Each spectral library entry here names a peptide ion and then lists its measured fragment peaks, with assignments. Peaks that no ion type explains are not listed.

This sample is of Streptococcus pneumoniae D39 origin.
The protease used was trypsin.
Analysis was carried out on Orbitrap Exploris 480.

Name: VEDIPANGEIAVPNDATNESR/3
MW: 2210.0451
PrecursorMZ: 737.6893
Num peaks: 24
175.120 5 y1
201.124 9 a2
212.103 4 PN internal
229.118 8 b2
262.151 5 y2
283.141 4 PAN internal
327.130 7 PND internal
344.145 23 b3
429.232 6 a4
457.228 6 b4
469.202 15 PANGE internal
502.225 32 y9^2
582.288 6 PANGEI internal
606.282 7 y5
677.324 14 y6
792.355 10 y7
906.388 15 y8
925.423 15 b9
986.427 6 y9-NH3
1003.443 100 y9
1038.510 5 b10
1102.514 7 y10
1109.545 5 b11
1173.558 10 y11
Confidence: 0.99

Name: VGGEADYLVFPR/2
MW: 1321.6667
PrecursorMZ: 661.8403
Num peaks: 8
272.175 22 y2
419.240 45 y3
631.396 73 y5
794.453 58 y6
909.478 53 y7
980.522 68 y8
1166.584 100 y10
1223.608 52 y11
Confidence: 0.99

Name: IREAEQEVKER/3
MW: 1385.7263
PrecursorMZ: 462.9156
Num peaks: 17
175.119 38 y1
216.632 16 y3^2
266.165 35 y4^2
304.161 35 y2
321.683 15 y5-H2O^2
386.205 21 y6-NH3^2
432.255 100 y3
456.914 15 parent-H2O^3
457.245 34 parent-NH3^3
470.274 38 b4
531.324 68 y4
599.316 100 b5
660.371 50 y5
727.375 55 b6
771.394 17 y6-NH3
828.425 16 a7
856.414 43 b7
Confidence: 0.99

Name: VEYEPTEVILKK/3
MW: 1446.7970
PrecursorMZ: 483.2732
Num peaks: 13
201.123 90 a2
229.117 53 b2
275.208 18 y2
388.294 16 y3
427.219 22 PTEV internal
464.296 86 y8^2
501.374 19 y4
519.811 11 y9-H2O^2
600.444 20 y5
729.489 27 y6
830.536 15 y7
927.585 100 y8
1056.634 15 y9
Confidence: 0.99